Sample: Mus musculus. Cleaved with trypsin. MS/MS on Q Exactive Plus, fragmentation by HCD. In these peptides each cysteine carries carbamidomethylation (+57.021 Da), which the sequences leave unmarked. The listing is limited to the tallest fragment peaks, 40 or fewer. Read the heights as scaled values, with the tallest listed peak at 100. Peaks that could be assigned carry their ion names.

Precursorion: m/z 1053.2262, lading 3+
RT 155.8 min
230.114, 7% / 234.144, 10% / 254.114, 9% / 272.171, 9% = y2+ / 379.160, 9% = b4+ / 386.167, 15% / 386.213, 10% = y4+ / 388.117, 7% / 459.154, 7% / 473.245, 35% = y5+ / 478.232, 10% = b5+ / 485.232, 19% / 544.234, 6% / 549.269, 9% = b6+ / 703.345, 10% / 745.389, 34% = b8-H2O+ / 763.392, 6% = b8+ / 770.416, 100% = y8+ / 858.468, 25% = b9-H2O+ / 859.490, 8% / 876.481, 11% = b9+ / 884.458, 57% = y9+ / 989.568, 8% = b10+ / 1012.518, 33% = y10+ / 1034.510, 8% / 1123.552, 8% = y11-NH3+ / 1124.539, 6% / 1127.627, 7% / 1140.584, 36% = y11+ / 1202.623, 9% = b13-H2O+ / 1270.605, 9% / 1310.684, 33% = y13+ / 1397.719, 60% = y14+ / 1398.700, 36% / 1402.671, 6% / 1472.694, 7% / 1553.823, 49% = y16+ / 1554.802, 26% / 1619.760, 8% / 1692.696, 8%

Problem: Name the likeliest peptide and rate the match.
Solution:
1) SGAYVALTLLGSSPSSIGVSGLQQNPSLSGGPR - 0.99

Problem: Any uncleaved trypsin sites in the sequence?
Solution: None.

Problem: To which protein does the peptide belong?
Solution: Rho guanine nucleotide exchange factor 11 (Arhgef11, Q68FM7), residues 111 to 143.

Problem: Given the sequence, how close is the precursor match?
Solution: Calculated m/z: 1053.2211; error: +4.8 ppm.

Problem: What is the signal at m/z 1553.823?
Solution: Assignment for m/z 1553.823: y16+, i.e. the last 16 residues (GVSGLQQNPSLSGGPR), charge 1+.